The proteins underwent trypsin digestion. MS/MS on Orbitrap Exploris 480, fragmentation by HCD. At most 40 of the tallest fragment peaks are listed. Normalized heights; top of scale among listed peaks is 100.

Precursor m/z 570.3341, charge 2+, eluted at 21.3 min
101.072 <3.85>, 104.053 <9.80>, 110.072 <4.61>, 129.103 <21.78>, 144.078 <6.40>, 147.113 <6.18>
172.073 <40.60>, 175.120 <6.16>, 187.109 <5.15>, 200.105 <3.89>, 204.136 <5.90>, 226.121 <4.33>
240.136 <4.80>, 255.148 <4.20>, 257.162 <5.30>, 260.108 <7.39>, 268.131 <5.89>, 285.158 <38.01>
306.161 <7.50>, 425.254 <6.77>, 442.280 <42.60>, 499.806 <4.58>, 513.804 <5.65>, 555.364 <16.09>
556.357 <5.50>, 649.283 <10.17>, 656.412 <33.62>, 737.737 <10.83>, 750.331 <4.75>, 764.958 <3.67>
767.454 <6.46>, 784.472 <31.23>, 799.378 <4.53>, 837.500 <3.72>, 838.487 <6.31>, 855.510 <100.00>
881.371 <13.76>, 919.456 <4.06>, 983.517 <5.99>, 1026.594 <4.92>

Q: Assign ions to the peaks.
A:
y1: 175.120
y4: 442.280
y5: 555.364
y6: 656.412
y7: 784.472
y8: 855.510
b2: 172.073
b3: 285.158
y4-17: 425.254
y8-18: 837.500
y8-17: 838.487
b3-17: 268.131
a2: 144.078
a3: 257.162
internal AQ: 200.105
immonium Q: 101.072

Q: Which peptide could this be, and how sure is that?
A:
* NGIAQTIPLGR (99%)

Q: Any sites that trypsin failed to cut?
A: There are none.

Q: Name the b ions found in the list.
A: b2 and b3.

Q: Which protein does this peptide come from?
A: 3-oxoacyl-[acyl-carrier-protein] reductase (DEACI_0864, A0A8S0Y015), residues 202 to 212.

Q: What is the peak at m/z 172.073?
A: The peak at m/z 172.073 is the ion b2, which here means the first 2 residues (NG), charge 1+.